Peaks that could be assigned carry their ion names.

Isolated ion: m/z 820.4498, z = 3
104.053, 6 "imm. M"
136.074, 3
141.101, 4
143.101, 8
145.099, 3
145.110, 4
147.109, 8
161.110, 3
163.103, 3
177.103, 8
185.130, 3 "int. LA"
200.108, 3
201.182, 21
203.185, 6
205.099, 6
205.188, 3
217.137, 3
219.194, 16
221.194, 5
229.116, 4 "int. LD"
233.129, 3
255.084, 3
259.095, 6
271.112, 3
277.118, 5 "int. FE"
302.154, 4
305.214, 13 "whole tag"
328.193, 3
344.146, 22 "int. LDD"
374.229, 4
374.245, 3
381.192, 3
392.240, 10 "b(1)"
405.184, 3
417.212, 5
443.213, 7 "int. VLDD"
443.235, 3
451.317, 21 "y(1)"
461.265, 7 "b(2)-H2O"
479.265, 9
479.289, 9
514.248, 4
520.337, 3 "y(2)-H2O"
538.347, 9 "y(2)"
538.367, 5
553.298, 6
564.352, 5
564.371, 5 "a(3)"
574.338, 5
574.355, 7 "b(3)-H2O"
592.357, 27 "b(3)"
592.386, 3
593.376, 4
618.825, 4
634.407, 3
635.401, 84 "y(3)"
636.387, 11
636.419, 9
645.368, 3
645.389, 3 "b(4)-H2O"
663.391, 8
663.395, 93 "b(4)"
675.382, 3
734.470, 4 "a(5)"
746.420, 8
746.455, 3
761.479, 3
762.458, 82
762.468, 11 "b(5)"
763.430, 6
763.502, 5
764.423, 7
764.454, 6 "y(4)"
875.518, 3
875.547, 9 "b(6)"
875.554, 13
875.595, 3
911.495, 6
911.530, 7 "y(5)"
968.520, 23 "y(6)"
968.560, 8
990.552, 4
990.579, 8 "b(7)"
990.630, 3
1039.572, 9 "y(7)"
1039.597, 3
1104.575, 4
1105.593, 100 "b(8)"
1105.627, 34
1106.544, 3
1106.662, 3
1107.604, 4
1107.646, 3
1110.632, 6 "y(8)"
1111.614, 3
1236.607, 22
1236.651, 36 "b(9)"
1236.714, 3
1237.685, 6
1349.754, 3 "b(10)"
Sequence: [+304.2054]-SSLAVLDDMIAAGFEPSK[+304.2054] (prob. 99%)
Formula: C95[13C]14H179N25[15N]2O34S
Calculated monoisotopic mass: 2458.3239 Da
Mass error: +1.5 ppm
Share of listed intensity explained: 53%
Bonds covered: 16 of 17
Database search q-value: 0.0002

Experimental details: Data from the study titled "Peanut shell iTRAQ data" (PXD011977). The sample was obtained from Arachis hypogaea. Sample conditions: run type: fraction series; material: shell; extract: high-pH reversed-phase peptide fraction; itraq channels: mixed treatment conditions. Digestion: trypsin. Instrument for these spectra: TripleTOF 5600.